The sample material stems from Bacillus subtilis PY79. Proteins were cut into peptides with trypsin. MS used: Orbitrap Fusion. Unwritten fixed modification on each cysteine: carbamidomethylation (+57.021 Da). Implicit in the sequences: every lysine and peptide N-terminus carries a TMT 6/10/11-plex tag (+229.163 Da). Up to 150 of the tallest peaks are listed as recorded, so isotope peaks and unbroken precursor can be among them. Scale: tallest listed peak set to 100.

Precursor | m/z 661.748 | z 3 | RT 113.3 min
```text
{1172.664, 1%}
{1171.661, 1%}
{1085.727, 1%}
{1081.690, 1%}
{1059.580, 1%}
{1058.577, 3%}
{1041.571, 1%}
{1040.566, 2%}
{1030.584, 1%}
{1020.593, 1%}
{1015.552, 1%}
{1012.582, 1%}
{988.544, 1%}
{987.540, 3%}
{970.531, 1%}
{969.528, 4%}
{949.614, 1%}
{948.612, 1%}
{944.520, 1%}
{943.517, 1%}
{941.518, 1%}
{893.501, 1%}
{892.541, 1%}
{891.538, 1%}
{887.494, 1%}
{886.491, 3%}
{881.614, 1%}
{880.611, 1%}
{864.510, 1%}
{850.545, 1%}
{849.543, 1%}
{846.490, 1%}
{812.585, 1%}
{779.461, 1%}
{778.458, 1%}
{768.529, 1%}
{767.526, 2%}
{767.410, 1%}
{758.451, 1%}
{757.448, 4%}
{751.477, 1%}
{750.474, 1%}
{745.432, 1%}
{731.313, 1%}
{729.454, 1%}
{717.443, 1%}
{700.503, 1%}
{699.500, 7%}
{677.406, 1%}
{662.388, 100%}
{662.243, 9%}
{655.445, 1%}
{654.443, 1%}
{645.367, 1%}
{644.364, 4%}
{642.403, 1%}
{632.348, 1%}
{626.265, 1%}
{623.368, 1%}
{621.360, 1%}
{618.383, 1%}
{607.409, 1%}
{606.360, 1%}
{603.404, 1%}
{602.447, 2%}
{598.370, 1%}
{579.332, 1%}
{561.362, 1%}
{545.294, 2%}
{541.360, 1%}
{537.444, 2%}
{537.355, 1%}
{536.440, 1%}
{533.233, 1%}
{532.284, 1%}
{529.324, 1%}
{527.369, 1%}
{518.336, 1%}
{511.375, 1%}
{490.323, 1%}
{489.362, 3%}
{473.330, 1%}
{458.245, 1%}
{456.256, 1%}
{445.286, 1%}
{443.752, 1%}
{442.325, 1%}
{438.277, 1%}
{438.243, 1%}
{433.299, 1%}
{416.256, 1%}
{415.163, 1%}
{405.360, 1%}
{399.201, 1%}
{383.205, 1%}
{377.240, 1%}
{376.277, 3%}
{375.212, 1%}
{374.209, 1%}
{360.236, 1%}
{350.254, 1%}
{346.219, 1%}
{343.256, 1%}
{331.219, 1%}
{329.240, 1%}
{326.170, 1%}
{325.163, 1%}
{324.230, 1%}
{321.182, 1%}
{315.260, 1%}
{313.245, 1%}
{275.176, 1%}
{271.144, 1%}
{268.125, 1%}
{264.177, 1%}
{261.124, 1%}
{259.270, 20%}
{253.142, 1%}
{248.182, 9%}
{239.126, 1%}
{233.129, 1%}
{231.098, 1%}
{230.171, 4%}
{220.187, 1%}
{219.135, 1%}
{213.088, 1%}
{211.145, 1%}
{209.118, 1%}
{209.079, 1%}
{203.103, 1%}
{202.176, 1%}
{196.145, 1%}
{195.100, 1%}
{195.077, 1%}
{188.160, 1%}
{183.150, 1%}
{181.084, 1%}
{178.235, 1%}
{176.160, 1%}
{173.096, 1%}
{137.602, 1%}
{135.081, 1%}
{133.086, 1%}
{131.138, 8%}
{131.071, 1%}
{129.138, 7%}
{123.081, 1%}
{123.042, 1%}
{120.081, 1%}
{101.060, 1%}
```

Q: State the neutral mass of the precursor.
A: 1982.222 Da, i.e. (m/z − 1.00728) × 3.

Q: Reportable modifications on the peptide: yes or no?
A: No.

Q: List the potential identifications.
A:
* WEVLETAILPLIK	99%

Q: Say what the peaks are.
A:
m/z 129.138: tag reporter
m/z 131.138: tag reporter
m/z 230.171: cleaved tag
m/z 324.230: internal ILP
m/z 350.254: y4++
m/z 376.277: y1+
m/z 416.256: b1+
m/z 489.362: y2+
m/z 545.294: b2+
m/z 602.447: y3+
m/z 644.364: b3+
m/z 645.367: b3+ M+1
m/z 699.500: y4+
m/z 700.503: y4+ M+1
m/z 729.454: a4+
m/z 757.448: b4+
m/z 758.451: b4+ M+1
m/z 812.585: y5+
m/z 886.491: b5+
m/z 887.494: b5+ M+1
m/z 969.528: b6-H2O+
m/z 970.531: b6-H2O+ M+1
m/z 987.540: b6+
m/z 988.544: b6+ M+1
m/z 1030.584: a7+
m/z 1040.566: b7-H2O+
m/z 1041.571: b7-H2O+ M+1
m/z 1058.577: b7+
m/z 1059.580: b7+ M+1
m/z 1171.661: b8+
m/z 1172.664: b8+ M+1